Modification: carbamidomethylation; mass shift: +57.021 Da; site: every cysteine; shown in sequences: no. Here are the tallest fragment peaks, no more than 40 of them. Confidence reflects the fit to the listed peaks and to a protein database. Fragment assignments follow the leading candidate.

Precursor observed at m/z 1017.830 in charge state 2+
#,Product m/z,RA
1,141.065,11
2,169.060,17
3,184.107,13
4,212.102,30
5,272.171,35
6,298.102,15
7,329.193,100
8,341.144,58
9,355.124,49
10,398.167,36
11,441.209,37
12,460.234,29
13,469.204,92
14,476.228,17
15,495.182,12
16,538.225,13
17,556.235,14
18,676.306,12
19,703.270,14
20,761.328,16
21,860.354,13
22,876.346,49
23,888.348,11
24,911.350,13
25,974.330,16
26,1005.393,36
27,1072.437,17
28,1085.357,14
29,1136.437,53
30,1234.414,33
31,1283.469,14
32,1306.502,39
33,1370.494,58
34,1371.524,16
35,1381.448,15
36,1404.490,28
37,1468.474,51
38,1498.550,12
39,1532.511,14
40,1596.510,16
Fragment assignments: y2 272.171, y3 329.193, y4 476.228, y8 974.330, y10 1234.414, y11 1381.448, y12 1468.474, y14 1596.510, y7-H3PO4 761.328, y8-H3PO4 876.346, y9-H3PO4 1005.393, y9-H2O 1085.357, y10-H3PO4 1136.437, y11-H3PO4 1283.469, y12-H3PO4 1370.494, y12-CH4SO 1404.490, y14-H3PO4 1498.550, b2-H3PO4 141.065, b3-H3PO4 212.102, b4-H3PO4 341.144, b5-H3PO4 398.167, b6-H3PO4 469.204, b7-H3PO4 556.235, b8-H3PO4 703.270
Putative peptide: AS[Phospho]AEGASM[Oxidation]MEDSS[Phospho]EM[Oxidation]GPR (weak); AS[Phospho]AEGASM[Oxidation]MEDS[Phospho]SEM[Oxidation]GPR (weak)
Localization is not certain.
Observed mass: 2033.645 Da

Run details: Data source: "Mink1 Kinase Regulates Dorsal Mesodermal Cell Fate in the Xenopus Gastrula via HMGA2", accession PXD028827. Sample: Xenopus tropicalis. Conditions of this sample: material: whole embryo lysate, soluble fraction; genotype: mink1 crispant; treatment: Cas9 with mink1 sgRNA injection; time: stage 11.5. Measured on LTQ Orbitrap Elite.